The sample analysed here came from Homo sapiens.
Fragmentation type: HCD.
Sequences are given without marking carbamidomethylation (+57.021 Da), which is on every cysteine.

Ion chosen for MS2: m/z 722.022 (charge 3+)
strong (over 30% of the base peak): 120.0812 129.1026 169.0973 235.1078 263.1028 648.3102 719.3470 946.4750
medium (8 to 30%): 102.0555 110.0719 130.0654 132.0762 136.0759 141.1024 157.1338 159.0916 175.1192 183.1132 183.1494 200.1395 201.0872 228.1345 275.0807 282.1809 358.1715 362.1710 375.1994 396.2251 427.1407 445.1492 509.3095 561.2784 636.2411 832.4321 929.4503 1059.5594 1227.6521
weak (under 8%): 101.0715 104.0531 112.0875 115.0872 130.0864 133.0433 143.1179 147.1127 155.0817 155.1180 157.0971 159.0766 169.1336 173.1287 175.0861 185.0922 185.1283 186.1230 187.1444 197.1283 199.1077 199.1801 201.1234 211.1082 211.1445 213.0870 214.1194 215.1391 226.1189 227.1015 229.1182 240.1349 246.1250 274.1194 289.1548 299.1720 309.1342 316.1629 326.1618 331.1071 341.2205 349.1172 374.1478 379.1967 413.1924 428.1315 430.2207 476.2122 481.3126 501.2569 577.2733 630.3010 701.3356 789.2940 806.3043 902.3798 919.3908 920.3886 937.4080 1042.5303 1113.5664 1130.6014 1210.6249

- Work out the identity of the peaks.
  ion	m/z
imm. E	102.0555
imm. R-NH3	112.0875
imm. F	120.0812
imm. C(cam)	133.0433
int(PA-CO)	141.1024
int(AL-CO)	157.1338
int(AS)	159.0766
imm. W	159.0916
int(PA)	169.0973
int(LP-CO)	183.1494
int(AL)	185.1283
int(VN-CO)	186.1230
int(TL-CO)	187.1444
int(TL-H2O)	197.1283
int(LN-CO)	200.1395
y2-H2O	201.0872
int(LP)	211.1445
int(VN)	214.1194
int(TL)	215.1391
int(LN)	228.1345
a2	235.1078
int(SW-CO)	246.1250
b2	263.1028
int(SW)	274.1194
int(NC)	275.0807
int(LPA)	282.1809
int(ALN)	299.1720
int(CST-H2O)	331.1071
int(LNL)	341.2205
int(CST)	349.1172
y3-NH3	358.1715
b3	362.1710
int(VNC)	374.1478
y3	375.1994
int(PALN)	396.2251
int(SWR)	430.2207
b4	476.2122
int(ASWR)	501.2569
int(PALNL)	509.3095
y4	561.2784
y5-H2O	630.3010
b5	636.2411
y5	648.3102
y6-H2O	701.3356
y6	719.3470
y7	832.4321
b8-H2O	919.3908
b8-NH3	920.3886
y8-NH3	929.4503
b8	937.4080
y8	946.4750
y9-NH3	1042.5303
y9	1059.5594
y10-NH3	1113.5664
y10	1130.6014
y11-NH3	1210.6249
y11	1227.6521

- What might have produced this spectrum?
  DFVNCSTLPALNLASWREA, almost certain, 99%

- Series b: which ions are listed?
  b2, b3, b4, b5 and b8.

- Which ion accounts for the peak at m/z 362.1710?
  m/z: 362.1710 | Ion: b3 | Description: the first 3 residues (DFV), charge 1+

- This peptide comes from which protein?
  Myeloperoxidase (MPO, P05164), residues 726 to 744.

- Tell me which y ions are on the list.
  y3, y4, y5, y6, y7, y8, y9, y10 and y11.